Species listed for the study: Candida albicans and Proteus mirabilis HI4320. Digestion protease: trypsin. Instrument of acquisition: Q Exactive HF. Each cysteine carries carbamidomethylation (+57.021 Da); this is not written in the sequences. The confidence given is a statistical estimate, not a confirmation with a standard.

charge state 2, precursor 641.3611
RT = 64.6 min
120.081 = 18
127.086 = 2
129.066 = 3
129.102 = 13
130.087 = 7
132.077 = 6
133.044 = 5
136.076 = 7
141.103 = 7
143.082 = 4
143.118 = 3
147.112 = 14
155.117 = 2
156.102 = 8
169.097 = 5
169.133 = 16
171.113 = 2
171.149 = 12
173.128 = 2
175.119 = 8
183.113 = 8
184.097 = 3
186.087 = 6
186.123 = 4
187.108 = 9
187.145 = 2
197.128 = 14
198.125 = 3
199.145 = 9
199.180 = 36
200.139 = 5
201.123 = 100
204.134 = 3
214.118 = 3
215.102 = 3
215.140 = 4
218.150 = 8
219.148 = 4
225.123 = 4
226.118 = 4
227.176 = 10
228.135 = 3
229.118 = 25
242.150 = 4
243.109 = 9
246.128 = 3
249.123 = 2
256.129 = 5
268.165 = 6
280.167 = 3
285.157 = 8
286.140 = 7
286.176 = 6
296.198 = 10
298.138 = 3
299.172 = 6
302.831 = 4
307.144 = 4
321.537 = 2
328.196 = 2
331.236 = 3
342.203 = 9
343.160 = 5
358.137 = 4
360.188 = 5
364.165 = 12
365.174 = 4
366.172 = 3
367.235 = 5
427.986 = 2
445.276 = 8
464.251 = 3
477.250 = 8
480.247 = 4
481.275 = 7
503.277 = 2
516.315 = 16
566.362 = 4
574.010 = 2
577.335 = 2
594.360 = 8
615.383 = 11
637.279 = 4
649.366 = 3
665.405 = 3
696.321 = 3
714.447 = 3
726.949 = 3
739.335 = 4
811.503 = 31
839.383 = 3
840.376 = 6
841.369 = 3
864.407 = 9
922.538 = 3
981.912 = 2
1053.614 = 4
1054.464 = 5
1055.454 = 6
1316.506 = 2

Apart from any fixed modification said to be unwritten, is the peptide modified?
Negative.

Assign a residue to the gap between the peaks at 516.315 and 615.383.
A residue mass of 99.068, that of valine (V), matches the observed gap of 99.068.

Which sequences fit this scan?
#1 DIGGQPVVANLAK: 99%

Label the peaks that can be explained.
129.102 y1-H2O, 130.087 y1-NH3, 147.112 y1, 200.139 y2-H2O, 201.123 a2, 218.150 y2, 228.135 internal-IGG, 229.118 b2, 243.109 internal-GGQ, 285.157 internal-VAN, 286.140 b3, 296.198 internal-PVV, 299.172 internal-ANL, 331.236 y3, 343.160 b4, 367.235 internal-PVVA, 445.276 y4, 481.275 internal-PVVAN, 516.315 y5, 594.360 internal-PVVANL, 615.383 y6, 714.447 y7, 811.503 y8, 922.538 y9-NH3, 1053.614 y11
Probable co-eluting peptide: LIDVTTCIGCK, charge 2, m/z 640.32; its peaks: 227.176 b2, 307.144 y2, 342.203 b3, 364.165 y3, 477.250 y4, 637.279 y5